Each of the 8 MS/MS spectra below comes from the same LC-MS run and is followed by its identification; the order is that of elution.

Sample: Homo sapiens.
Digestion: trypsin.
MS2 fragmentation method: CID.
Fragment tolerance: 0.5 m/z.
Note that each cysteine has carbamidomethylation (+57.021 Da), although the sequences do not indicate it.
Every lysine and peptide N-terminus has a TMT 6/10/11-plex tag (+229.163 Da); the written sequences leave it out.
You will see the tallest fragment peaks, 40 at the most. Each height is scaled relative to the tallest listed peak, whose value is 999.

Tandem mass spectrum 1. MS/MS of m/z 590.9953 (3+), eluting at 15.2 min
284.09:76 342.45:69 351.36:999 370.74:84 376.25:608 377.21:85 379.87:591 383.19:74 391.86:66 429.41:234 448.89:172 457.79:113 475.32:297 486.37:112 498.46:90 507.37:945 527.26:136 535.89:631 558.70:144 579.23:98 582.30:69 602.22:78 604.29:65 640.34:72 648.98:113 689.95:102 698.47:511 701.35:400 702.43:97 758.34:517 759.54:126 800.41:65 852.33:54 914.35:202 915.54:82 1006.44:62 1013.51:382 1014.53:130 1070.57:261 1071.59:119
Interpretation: QEDPTNVGPEVK [99%]
Taxon: Homo sapiens
Stretches of unproven order: Q1-D3, P4-T5
Explained peaks: 351.36 is y4(2+), 376.25 is y1, 377.21 is y1 iso1, 379.87 is y5(2+), 429.41 is y6(2+), 448.89 is b6-H2O(2+), 457.79 is b6(2+), 475.32 is y2, 486.37 is y7(2+), 498.46 is b7-H2O(2+), 507.37 is b7(2+), 535.89 is b8(2+), 602.22 is b3, 604.29 is y3, 648.98 is b10(2+), 698.47 is b11(2+), 701.35 is y4, 702.43 is y4 iso1, 758.34 is y5, 759.54 is y5 iso1, 800.41 is b5, 914.35 is b6, 915.54 is b6 iso1, 1013.51 is b7, 1014.53 is b7 iso1, 1070.57 is b8, 1071.59 is b8 iso1

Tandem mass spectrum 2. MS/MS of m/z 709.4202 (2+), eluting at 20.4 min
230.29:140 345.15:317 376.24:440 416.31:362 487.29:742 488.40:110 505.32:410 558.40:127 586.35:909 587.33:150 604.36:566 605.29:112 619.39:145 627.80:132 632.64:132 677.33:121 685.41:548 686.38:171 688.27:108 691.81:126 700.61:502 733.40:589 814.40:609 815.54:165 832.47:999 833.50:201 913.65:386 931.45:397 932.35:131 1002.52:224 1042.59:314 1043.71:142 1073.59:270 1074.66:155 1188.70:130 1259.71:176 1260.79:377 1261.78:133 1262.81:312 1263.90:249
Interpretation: DAAVVEVEK [99%]
Taxon: Homo sapiens
Stretches of unproven order: none
Explained peaks: 345.15 is b1, 376.24 is y1, 416.31 is b2, 487.29 is b3, 488.40 is b3 iso1, 505.32 is y2, 586.35 is b4, 604.36 is y3, 605.29 is y3 iso1, 685.41 is b5, 686.38 is b5 iso1, 700.61 is p-H2O(2+), 733.40 is y4, 814.40 is b6, 815.54 is b6 iso1, 832.47 is y5, 833.50 is y5 iso1, 931.45 is y6, 932.35 is y6 iso1, 1002.52 is y7, 1042.59 is b8, 1043.71 is b8 iso1, 1073.59 is y8, 1074.66 is y8 iso1

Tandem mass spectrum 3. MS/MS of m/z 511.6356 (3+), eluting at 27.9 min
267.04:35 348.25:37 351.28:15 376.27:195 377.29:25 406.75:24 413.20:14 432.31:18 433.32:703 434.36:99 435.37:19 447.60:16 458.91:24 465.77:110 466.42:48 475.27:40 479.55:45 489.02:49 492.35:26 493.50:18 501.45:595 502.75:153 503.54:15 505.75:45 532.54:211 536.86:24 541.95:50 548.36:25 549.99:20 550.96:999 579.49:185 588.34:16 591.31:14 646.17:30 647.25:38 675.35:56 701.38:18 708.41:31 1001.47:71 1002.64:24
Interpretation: CVLVGDGAVGK [99%]
Stretches of unproven order: C1-V4, G5-G7
Explained peaks: 376.27 is y1, 377.29 is y1 iso1, 433.32 is y2, 434.36 is y2 iso1, 465.77 is b7(2+), 492.35 is b8-H2O(2+), 501.45 is b8(2+), 505.75 is p-H2O(3+), 532.54 is y3, 541.95 is b9-H2O(2+), 550.96 is b9(2+), 579.49 is b10(2+), 701.38 is b4, 1001.47 is b8, 1002.64 is b8 iso1

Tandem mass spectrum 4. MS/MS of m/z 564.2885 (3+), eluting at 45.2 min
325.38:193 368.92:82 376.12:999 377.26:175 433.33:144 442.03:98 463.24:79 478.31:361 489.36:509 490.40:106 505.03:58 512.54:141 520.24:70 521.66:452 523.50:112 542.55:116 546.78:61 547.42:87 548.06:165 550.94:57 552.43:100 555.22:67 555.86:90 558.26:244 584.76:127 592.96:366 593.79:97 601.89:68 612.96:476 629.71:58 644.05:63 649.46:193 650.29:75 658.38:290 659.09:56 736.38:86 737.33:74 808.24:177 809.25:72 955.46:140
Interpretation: SDGFGDFSCLK [99%]
Taxon: Homo sapiens
Stretches of unproven order: S1-D6
Explained peaks: 325.38 is y3(2+), 368.92 is y4(2+), 376.12 is y1, 377.26 is y1 iso1, 433.33 is y5-H2O(2+), 478.31 is b7(2+), 489.36 is y2, 490.40 is y2 iso1, 521.66 is b8(2+), 558.26 is p-H2O(3+), 592.96 is b9-H2O(2+) or y8-H2O(2+), 649.46 is y3, 650.29 is y3 iso1, 658.38 is b10(2+), 736.38 is y4, 808.24 is b6, 809.25 is b6 iso1, 955.46 is b7

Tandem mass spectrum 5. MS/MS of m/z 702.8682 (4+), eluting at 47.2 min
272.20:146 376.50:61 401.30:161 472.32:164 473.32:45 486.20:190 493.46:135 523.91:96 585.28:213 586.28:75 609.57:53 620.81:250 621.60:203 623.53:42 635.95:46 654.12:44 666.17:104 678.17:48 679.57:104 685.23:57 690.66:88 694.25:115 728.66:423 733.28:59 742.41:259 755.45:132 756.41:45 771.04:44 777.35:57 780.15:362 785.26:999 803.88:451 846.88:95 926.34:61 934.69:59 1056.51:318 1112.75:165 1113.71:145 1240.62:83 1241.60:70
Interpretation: RESNTPAPSTQGLPDSWGIIAEPR [90%]
Taxon: Homo sapiens
Stretches of unproven order: R1-A7, P8-T10, Q11-G12, P14-S16, P23-R24
Explained peaks: 272.20 is y2, 401.30 is y3, 472.32 is y4, 473.32 is y4 iso1, 493.46 is b7(2+), 585.28 is y5 or b9(2+), 620.81 is y11(2+), 635.95 is b10(2+), 728.66 is b12(2+), 755.45 is y7, 756.41 is y7 iso1, 785.26 is b13(2+), 934.69 is b16(2+), 1056.51 is b18(2+), 1112.75 is b19(2+), 1240.62 is y11, 1241.60 is y11 iso1

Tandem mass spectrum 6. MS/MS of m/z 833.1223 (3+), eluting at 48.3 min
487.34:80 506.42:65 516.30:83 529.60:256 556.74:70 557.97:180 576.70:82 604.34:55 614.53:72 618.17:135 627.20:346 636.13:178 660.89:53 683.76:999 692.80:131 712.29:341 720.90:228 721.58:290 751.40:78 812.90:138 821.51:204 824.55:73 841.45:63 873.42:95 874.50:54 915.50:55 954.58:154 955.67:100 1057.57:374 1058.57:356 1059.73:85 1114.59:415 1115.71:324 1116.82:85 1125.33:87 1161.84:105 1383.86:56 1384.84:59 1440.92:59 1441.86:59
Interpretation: TGQPDLLGTGTLGPSPTATGTLGR [90%]
Taxon: Homo sapiens
Stretches of unproven order: T1-Q3, P4-L6, T9-T11, P14-S15, P16-A18, T19-R24
Explained peaks: 506.42 is b8(2+), 516.30 is b3, 529.60 is y11(2+), 557.97 is y12(2+), 604.34 is y6, 614.53 is y13(2+), 636.13 is b11(2+), 720.90 is b13(2+), 812.90 is b15(2+), 824.55 is b6-NH3, 841.45 is b6, 873.42 is y9, 874.50 is y9 iso1, 954.58 is b7, 955.67 is b7 iso1, 1057.57 is y11, 1114.59 is y12, 1115.71 is y12 iso1, 1383.86 is b12, 1384.84 is b12 iso1, 1440.92 is b13, 1441.86 is b13 iso1

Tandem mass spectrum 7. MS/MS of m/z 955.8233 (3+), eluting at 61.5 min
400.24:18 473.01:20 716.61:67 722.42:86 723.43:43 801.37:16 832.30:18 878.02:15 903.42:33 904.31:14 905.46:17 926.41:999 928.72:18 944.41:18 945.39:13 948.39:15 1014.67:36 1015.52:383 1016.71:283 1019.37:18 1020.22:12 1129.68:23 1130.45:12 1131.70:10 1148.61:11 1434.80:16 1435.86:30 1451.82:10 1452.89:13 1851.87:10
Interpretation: GLTWDAAAPPGPAPWEAPEPPQPQR [90%]
Taxon: Homo sapiens
Stretches of unproven order: G1-A8, P9-A13, P14-E19, P20-R25
Explained peaks: 716.61 is y12(2+), 722.42 is y6, 723.43 is y6 iso1, 926.41 is y17(2+) or b7-H2O, 1015.52 is b8, 1016.71 is b8 iso1, 1434.80 is b13

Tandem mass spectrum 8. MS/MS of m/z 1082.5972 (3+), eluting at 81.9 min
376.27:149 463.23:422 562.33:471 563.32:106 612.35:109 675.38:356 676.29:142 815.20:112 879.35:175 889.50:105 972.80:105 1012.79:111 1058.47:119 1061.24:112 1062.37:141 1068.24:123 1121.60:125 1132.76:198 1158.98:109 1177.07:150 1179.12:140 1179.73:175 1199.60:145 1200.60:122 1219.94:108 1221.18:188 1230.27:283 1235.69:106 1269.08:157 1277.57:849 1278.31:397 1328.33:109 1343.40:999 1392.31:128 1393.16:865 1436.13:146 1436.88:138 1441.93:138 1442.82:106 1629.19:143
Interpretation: GILVASDSGAVELWELDENETLIVSK [90%]
Taxon: Homo sapiens
Stretches of unproven order: G1-V4, A5-V11, E12-E15, L16-E18, N19-E20, T21-L22
Explained peaks: 376.27 is y1, 463.23 is y2, 562.33 is y3, 563.32 is y3 iso1, 612.35 is b4, 675.38 is y4, 676.29 is y4 iso1, 879.35 is b15(2+), 889.50 is y6, 1132.76 is y8, 1179.12 is b20(2+), 1199.60 is b11, 1200.60 is b11 iso1, 1277.57 is b22-H2O(2+), 1392.31 is b24(2+), 1436.13 is b25(2+)